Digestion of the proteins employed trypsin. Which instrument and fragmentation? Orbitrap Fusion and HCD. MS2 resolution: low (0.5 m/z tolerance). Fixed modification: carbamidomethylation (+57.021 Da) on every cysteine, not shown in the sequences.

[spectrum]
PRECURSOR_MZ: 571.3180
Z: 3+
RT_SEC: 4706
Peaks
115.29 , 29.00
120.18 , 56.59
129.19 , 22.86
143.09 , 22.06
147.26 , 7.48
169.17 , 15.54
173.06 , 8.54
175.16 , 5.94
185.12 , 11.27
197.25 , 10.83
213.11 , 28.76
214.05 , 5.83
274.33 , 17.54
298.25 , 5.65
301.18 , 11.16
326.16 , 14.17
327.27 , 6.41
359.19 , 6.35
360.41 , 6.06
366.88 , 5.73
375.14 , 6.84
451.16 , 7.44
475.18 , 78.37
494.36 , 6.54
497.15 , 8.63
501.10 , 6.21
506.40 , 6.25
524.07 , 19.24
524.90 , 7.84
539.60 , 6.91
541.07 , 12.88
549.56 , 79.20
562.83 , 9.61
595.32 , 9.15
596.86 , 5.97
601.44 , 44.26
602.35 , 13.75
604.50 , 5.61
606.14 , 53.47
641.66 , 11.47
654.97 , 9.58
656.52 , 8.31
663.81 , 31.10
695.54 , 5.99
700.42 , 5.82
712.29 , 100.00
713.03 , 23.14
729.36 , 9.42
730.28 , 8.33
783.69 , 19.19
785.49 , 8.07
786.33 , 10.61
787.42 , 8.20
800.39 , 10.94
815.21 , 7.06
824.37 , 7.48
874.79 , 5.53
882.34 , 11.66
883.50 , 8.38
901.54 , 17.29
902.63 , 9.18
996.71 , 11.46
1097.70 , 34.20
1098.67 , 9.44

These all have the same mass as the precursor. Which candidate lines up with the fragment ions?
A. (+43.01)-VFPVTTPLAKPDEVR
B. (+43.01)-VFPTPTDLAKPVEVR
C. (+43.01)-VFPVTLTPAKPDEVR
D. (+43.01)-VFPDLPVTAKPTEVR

Option D, (+43.01)-VFPDLPVTAKPTEVR. Compare the matched b and y ions: 10 for A, 8 for B, 12 for C and 18 for D.

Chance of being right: 0.85
Matched peaks: y1 (175.16), y2 (274.33), y5 (601.44), y6 (729.36), y7 (800.39), y8 (901.54), y8 2+ (451.16), y9 2+ (501.10), y10 (1097.70), y10 2+ (549.56), y10 3+ (366.88), y11 2+ (606.14), y12 2+ (663.81), y13 3+ (475.18), y14 2+ (785.49), y14 3+ (524.07), b1 (143.09), a3 (359.19), y5 2+ or y8 3+ (301.18), y13 2+ or b6 (712.29), imm(F) (120.18), y5 isotope (602.35), y8 isotope (902.63), y10 isotope (1098.67)